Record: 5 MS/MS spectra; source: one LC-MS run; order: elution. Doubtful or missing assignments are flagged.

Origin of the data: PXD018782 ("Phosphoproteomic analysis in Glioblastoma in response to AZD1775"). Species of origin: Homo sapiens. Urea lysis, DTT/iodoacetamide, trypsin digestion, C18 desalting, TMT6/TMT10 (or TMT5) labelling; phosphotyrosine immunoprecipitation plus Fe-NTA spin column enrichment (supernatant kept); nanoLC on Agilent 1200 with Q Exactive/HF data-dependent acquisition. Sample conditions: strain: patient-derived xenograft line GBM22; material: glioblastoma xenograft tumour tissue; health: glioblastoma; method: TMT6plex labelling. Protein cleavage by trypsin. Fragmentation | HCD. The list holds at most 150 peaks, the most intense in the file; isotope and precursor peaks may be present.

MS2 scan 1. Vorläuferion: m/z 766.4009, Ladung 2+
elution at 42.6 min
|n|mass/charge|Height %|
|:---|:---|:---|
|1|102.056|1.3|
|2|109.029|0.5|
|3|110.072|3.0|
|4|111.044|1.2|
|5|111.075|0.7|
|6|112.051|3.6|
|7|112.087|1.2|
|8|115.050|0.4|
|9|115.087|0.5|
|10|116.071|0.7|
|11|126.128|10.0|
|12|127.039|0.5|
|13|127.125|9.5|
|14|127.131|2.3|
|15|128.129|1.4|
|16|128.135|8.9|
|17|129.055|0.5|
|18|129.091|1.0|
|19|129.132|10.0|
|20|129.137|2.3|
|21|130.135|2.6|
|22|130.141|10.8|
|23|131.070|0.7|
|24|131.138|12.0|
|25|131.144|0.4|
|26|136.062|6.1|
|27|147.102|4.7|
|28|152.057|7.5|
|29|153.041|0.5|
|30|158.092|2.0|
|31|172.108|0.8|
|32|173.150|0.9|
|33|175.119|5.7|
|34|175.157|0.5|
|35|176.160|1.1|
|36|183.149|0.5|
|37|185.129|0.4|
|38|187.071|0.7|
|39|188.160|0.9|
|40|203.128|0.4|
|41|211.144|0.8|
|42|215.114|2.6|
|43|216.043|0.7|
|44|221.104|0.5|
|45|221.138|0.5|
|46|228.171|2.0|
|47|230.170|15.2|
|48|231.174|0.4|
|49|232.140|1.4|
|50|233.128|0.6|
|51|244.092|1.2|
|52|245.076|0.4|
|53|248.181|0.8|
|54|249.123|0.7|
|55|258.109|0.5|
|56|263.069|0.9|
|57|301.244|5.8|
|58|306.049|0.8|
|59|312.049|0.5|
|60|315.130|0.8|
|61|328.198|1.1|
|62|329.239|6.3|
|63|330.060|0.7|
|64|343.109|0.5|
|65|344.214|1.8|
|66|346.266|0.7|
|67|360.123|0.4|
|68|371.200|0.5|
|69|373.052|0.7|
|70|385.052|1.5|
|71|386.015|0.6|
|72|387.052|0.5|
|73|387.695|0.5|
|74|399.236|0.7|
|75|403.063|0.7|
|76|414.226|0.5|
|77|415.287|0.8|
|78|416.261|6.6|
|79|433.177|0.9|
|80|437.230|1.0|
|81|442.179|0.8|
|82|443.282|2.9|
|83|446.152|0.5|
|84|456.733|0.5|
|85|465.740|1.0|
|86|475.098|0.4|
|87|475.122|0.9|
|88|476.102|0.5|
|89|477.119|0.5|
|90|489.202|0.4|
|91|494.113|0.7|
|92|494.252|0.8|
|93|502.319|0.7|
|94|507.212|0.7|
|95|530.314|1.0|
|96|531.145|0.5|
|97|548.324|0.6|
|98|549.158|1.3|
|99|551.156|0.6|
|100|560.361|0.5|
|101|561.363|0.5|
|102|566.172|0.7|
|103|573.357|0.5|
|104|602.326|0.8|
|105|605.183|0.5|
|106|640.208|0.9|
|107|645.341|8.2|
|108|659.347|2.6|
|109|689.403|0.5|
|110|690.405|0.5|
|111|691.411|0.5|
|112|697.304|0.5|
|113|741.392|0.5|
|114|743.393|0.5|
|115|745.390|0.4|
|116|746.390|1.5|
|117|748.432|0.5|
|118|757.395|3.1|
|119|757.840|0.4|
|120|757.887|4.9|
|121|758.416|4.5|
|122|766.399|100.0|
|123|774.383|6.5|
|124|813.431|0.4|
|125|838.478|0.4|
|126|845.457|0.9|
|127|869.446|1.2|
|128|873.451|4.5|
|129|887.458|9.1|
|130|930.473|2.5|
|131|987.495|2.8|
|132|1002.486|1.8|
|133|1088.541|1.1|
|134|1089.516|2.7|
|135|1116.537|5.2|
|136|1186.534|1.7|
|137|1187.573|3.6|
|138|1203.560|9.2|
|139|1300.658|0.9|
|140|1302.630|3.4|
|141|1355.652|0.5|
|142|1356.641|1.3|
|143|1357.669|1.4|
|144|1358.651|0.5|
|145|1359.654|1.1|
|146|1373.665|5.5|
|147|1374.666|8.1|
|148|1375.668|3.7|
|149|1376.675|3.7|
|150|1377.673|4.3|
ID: [TMT6plex]-VSNMFNLHAGGR (prob. 80%)
Fragment assignments: 175.12 [y1]; 232.14 [y2]; 1002.49 [y9]; 1116.54 [y10]; 1203.56 [y11]; 329.24 [b1]; 530.31 [b3]; 1300.66 [b10]; 158.09 [y1-NH3]; 215.11 [y2-NH3]; 1186.53 [y11-NH3]; 301.24 [a1]; 502.32 [a3]; 757.40 [p-H2O++]; 757.89 [p-NH3++]; 766.40 [p++]; 110.07 [imm H]; 112.09 [imm R-NH3]; 230.17 [cleaved tag]; 126.13 [reporter]; 127.13 [reporter]; 127.13 [reporter]; 128.13 [reporter]; 128.14 [reporter]; 129.13 [reporter]; 129.14 [reporter]; 130.14 [reporter]; 130.14 [reporter]; 131.14 [reporter]; 131.14 [reporter]; 111.08 [imm H isotope]; 231.17 [cleaved tag isotope]

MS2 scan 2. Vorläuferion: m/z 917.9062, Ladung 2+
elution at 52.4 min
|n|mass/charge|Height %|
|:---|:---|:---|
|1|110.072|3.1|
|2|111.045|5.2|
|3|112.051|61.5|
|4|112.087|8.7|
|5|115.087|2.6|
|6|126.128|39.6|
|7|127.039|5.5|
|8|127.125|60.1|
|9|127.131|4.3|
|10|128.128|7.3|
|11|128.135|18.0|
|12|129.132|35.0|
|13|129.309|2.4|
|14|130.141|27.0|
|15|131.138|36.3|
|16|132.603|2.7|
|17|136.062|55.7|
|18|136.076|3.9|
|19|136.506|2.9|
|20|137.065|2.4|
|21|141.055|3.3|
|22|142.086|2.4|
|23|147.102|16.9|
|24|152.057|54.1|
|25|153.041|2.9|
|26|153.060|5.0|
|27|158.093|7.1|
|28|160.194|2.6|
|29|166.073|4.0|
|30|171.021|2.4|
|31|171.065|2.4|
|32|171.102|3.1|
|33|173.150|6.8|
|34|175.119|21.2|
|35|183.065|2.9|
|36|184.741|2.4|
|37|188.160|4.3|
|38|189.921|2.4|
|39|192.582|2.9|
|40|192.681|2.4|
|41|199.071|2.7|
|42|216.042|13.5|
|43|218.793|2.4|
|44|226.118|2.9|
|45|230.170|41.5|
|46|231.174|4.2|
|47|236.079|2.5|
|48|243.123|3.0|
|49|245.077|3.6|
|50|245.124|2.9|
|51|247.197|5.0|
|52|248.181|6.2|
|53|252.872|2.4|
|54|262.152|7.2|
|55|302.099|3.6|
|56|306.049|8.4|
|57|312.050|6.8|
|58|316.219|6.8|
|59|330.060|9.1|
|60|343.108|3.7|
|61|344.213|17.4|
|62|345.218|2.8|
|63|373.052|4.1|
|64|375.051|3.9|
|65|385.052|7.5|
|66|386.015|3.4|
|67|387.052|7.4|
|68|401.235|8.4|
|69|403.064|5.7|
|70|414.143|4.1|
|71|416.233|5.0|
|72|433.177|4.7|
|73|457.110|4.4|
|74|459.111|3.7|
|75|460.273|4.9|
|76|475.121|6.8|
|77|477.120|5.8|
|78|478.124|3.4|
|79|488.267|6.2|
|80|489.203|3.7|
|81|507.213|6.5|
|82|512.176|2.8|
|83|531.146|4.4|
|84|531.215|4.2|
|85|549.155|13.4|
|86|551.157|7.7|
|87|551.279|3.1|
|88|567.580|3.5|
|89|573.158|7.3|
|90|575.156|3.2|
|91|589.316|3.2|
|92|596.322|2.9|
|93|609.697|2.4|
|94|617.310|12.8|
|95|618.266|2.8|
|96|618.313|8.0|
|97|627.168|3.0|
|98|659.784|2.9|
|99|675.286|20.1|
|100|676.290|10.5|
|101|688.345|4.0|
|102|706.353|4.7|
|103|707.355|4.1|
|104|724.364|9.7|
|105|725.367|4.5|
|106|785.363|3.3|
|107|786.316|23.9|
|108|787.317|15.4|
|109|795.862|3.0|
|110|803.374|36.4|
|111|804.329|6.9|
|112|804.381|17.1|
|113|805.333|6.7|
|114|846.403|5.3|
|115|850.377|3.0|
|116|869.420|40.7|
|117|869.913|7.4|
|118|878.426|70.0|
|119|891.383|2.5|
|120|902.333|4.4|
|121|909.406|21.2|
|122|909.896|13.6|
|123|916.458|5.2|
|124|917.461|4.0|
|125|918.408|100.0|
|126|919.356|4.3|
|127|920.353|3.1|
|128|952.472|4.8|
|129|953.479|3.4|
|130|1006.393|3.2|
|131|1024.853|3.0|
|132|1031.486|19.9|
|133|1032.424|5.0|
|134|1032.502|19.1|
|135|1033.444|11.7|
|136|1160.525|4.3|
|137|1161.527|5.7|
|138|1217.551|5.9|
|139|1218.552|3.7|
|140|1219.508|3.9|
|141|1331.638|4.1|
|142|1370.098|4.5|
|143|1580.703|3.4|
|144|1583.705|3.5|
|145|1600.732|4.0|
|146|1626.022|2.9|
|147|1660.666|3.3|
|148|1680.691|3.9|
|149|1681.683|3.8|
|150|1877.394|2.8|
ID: [TMT6plex]-NGSEADIDEGLY[Phospho]SR (prob. 99%)
Fragment assignments: 175.12 [y1]; 262.15 [y2]; 618.27 [y4]; 675.29 [y5]; 804.33 [y6]; 344.21 [b1]; 401.24 [b2]; 488.27 [b3]; 617.31 [b4]; 688.35 [b5]; 803.37 [b6]; 1031.49 [b8]; 1160.53 [b9]; 1217.55 [b10]; 158.09 [y1-NH3]; 245.12 [y2-NH3]; 786.32 [y6-H2O]; 902.33 [y7-NH3]; 785.36 [b6-H2O]; 316.22 [a1]; 460.27 [a3]; 589.32 [a4]; 302.10 [int. DEG]; 414.14 [int. GLY[Phospho]]; 112.09 [imm R-NH3]; 136.08 [imm Y]; 216.04 [imm Y(ph)]; 230.17 [cleaved tag]; 126.13 [reporter]; 127.13 [reporter]; 127.13 [reporter]; 128.13 [reporter]; 128.14 [reporter]; 129.13 [reporter]; 130.14 [reporter]; 131.14 [reporter]; 231.17 [cleaved tag isotope]; 345.22 [b1 isotope]; 618.31 [b4 isotope]; 676.29 [y5 isotope]; 787.32 [y6-H2O isotope]; 804.38 [b6 isotope]; 805.33 [y6 isotope]; 1161.53 [b9 isotope]; 1218.55 [b10 isotope]

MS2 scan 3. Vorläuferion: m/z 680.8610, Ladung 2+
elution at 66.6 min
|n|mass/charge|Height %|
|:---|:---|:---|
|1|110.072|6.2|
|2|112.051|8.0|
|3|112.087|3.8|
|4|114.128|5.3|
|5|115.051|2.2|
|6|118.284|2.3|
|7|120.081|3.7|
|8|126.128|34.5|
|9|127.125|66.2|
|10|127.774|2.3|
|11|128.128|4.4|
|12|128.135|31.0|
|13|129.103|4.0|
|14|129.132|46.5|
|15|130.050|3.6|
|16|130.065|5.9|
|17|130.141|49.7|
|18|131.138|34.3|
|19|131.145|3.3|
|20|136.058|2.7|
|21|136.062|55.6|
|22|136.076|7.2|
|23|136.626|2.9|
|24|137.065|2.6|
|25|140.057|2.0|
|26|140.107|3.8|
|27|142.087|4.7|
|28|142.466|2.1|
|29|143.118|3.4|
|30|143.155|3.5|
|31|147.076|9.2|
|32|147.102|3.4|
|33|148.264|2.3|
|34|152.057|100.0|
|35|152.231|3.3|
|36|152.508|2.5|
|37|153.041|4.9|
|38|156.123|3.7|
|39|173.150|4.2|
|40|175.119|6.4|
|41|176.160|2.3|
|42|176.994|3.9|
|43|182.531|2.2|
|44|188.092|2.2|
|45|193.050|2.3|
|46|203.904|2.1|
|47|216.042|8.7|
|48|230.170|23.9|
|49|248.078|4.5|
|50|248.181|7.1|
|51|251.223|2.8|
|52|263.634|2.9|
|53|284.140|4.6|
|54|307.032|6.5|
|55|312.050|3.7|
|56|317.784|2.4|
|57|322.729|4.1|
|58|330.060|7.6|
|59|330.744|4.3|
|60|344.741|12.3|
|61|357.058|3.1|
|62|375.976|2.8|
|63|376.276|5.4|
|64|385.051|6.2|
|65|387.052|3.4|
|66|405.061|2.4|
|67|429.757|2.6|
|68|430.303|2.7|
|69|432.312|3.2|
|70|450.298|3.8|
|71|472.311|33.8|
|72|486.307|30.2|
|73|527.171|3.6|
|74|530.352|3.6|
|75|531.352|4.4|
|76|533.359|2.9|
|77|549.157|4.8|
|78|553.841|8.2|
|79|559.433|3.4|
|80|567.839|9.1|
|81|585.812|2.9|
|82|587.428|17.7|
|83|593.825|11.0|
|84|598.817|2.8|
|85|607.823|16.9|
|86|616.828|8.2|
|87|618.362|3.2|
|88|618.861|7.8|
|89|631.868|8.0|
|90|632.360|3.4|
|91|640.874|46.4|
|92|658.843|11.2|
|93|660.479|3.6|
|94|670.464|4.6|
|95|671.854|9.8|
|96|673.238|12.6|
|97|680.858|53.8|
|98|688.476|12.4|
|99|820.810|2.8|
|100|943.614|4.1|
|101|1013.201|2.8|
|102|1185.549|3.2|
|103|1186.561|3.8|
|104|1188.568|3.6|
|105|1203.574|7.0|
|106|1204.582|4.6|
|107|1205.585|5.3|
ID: [TMT6plex]-K[TMT6plex]TMGT[Phospho]ER (prob. 80%)
Fragment assignments: 175.12 [y1]; 673.24 [y5]; 587.43 [b1]; 688.48 [b2]; 670.46 [b2-H2O]; 559.43 [a1]; 660.48 [a2]; 631.87 [p-H3PO4++]; 671.85 [p-H2O++]; 680.86 [p++]; 112.09 [imm R-NH3]; 230.17 [cleaved tag]; 126.13 [reporter]; 127.13 [reporter]; 128.13 [reporter]; 128.14 [reporter]; 129.13 [reporter]; 130.14 [reporter]; 131.14 [reporter]; 131.15 [reporter]

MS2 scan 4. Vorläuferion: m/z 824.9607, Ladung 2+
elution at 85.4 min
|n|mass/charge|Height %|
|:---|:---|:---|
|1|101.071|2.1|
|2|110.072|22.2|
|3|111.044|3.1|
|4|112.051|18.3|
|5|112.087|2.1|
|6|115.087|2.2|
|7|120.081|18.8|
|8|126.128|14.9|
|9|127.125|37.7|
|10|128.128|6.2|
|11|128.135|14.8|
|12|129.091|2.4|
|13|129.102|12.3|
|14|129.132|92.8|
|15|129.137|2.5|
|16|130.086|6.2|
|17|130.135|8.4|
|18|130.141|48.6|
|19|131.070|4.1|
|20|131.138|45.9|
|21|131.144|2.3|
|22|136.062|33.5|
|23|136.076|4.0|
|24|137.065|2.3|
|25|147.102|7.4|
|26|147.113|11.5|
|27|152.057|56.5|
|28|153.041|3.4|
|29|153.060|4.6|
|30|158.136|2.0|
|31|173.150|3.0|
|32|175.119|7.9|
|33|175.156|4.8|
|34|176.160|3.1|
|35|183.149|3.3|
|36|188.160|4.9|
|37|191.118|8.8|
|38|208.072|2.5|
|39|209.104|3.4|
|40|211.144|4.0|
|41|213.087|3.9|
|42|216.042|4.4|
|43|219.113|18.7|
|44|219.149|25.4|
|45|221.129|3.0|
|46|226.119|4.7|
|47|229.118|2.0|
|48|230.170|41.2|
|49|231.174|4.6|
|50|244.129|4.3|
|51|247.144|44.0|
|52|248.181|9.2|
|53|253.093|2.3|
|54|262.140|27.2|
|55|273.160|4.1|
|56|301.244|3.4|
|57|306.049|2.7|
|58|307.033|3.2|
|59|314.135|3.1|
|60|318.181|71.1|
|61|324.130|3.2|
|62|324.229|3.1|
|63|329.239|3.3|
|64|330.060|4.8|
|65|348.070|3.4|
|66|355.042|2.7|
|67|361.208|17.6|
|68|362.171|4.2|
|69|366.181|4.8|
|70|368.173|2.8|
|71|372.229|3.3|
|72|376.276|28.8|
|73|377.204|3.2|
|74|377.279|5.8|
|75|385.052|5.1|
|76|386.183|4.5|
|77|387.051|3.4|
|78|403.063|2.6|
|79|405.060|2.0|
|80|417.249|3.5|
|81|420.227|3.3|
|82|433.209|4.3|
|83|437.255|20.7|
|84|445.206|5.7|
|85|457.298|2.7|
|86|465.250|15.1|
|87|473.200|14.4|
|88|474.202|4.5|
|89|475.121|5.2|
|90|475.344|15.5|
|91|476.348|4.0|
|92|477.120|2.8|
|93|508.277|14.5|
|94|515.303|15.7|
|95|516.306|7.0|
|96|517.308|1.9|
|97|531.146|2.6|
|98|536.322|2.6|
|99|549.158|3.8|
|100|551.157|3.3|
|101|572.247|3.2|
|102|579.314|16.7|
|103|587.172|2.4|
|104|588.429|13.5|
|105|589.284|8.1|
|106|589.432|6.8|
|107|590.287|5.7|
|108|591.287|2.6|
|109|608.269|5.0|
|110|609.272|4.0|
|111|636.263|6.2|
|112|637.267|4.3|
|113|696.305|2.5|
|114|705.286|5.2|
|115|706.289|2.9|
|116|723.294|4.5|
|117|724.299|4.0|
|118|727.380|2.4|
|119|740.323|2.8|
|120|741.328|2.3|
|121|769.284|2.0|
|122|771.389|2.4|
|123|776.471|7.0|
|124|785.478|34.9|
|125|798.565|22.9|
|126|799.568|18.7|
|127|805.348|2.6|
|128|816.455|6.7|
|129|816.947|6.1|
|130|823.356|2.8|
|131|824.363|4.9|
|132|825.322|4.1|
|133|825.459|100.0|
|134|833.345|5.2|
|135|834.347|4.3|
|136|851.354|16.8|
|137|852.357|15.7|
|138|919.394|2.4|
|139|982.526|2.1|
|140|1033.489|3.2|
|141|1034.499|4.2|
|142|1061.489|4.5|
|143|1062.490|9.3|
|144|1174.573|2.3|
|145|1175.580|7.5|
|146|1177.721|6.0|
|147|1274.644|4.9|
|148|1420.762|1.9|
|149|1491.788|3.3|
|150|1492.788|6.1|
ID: [TMT6plex]-YY[Phospho]SQPILVK[TMT6plex] (prob. 45%); alternatively [TMT6plex]-Y[Phospho]YSQPILVK[TMT6plex] (prob. 45%)
The doubt is over which residue is modified.
Fragment assignments for the leading candidate: 376.28 [y1]; 475.34 [y2]; 588.43 [y3]; 798.57 [y5]; 636.26 [b2]; 723.29 [b3]; 851.35 [b4]; 1061.49 [b6]; 1174.57 [b7]; 705.29 [b3-H2O]; 833.35 [b4-H2O]; 608.27 [a2]; 823.36 [a4]; 1033.49 [a6]; 101.07 [imm Q]; 136.08 [imm Y]; 216.04 [imm Y(ph)]; 230.17 [cleaved tag]; 126.13 [reporter]; 127.13 [reporter]; 128.13 [reporter]; 128.14 [reporter]; 129.13 [reporter]; 129.14 [reporter]; 130.14 [reporter]; 130.14 [reporter]; 131.14 [reporter]; 131.14 [reporter]; 231.17 [cleaved tag isotope]; 377.28 [y1 isotope]; 476.35 [y2 isotope]; 589.43 [y3 isotope]; 609.27 [a2 isotope]; 637.27 [b2 isotope]; 706.29 [b3-H2O isotope]; 724.30 [b3 isotope]; 799.57 [y5 isotope]; 834.35 [b4-H2O isotope]; 852.36 [b4 isotope]

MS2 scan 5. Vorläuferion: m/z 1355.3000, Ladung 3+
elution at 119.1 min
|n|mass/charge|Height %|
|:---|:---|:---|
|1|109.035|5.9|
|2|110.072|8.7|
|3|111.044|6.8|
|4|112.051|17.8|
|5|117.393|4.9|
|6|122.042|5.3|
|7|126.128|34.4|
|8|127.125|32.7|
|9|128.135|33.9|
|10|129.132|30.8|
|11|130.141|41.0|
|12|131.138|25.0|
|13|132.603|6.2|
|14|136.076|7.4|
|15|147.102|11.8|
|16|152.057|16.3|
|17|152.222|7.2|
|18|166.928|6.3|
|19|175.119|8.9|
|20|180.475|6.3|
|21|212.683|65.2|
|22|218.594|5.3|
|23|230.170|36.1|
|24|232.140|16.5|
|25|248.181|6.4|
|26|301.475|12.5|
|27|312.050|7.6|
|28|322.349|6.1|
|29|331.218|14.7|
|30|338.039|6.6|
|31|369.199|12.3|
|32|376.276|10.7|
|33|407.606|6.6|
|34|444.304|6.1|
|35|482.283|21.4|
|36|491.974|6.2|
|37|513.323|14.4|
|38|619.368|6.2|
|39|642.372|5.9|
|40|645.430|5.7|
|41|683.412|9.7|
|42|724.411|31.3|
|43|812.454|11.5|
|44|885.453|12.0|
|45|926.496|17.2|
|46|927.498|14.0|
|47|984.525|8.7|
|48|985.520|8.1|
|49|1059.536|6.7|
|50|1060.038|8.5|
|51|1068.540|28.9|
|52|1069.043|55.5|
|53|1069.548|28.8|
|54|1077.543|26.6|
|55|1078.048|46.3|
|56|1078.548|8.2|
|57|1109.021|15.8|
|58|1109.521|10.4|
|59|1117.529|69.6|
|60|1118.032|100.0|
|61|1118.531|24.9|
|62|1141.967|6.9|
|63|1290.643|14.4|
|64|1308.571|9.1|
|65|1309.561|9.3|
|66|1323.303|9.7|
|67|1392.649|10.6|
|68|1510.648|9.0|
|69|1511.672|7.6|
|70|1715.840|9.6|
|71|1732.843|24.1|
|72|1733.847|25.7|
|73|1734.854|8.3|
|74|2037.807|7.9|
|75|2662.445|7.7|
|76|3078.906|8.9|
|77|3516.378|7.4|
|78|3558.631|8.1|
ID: [TMT6plex]-TLS[Phospho]EENVYEDILDPPMK[TMT6plex]ENPY[Phospho]EDIELHGR (prob. 90%)
Fragment assignments: 175.12 [y1]; 232.14 [y2]; 369.20 [y3]; 482.28 [y4]; 724.41 [y6]; 1308.57 [y10]; 1117.53 [y16++]; 331.22 [b1]; 444.30 [b2]; 1109.02 [y16-NH3++]; 513.32 [b3-H3PO4]; 642.37 [b4-H3PO4]; 885.45 [b6-H3PO4]; 984.53 [b7-H3PO4]; 1732.84 [b13-H3PO4]; 683.41 [int. PPMK[TMT6plex]]; 812.45 [int. PPMK[TMT6plex]E]; 926.50 [int. PPMK[TMT6plex]EN]; 110.07 [imm H]; 136.08 [imm Y]; 230.17 [cleaved tag]; 126.13 [reporter]; 127.13 [reporter]; 128.14 [reporter]; 129.13 [reporter]; 130.14 [reporter]; 131.14 [reporter]; 927.50 [int. PPMK[TMT6plex]EN isotope]; 985.52 [b7-H3PO4 isotope]; 1109.52 [y16-NH3++ isotope]; 1118.03 [y16++ isotope]; 1118.53 [y16++ 2nd isotope]; 1733.85 [b13-H3PO4 isotope]; 1734.85 [b13-H3PO4 2nd isotope]